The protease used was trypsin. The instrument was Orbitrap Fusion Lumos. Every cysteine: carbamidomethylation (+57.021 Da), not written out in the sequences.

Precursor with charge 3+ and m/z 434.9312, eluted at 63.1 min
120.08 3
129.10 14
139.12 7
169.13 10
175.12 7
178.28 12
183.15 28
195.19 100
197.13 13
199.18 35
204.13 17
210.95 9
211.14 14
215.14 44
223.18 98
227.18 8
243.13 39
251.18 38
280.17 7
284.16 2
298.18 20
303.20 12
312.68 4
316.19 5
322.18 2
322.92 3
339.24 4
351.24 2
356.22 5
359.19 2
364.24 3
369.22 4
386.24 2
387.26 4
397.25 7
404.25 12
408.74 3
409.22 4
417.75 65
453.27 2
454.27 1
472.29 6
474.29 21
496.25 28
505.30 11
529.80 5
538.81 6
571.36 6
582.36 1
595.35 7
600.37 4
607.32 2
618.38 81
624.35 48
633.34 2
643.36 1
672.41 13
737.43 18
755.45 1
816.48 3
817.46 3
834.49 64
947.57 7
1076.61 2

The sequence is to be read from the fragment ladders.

For the precursor at m/z 434.9312 in charge state 3+, the neutral mass is 1301.772 Da.

Reading from the C-terminal end, the y series starts at water plus a proton (19.018):
y1 175.12: +156.10 = R
y3 409.22: +234.10 = maybe A + Y, or F + S, or H + P; order not shown
y4 496.25: +87.03 = S
y5 624.35: +128.10 = K
y6 737.43: +113.08 = L/I
y7 834.49: +97.06 = P
y8 947.57: +113.08 = L/I
y9 1076.61: +129.04 = E
Intact peptide (MH+) less the final y ion: 226.17 = perhaps L/I + L/I

Stepping through the b ions from the N-terminus, beginning from a proton (1.007):
b2 227.18: +226.17 = perhaps L/I + L/I
b3 356.22: +129.04 = E

Partial sequence: [gap 226.17]ELPLKS[gap 234.10]R. L stands for leucine or isoleucine, which have the same mass.

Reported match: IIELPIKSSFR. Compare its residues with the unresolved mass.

II weighs 226.168, for the gap of 226.17.
SF weighs 234.100, for the gap of 234.10.
Total: 1301.771 Da calculated, 1301.772 Da from the precursor.

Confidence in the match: 99%
Identified fragments: 175.12 y1 | 409.22 y3 | 496.25 y4 | 624.35 y5 | 312.68 y5(2+) | 737.43 y6 | 369.22 y6(2+) | 834.49 y7 | 417.75 y7(2+) | 947.57 y8 | 474.29 y8(2+) | 1076.61 y9 | 538.81 y9(2+) | 595.35 y10(2+) | 227.18 b2 | 356.22 b3 | 607.32 y5-17 | 816.48 y7-18 | 817.46 y7-17 | 408.74 y7-18(2+) | 529.80 y9-18(2+) | 199.18 a2 | 339.24 internal PIK | 453.27 internal IELP | 120.08 Imm-F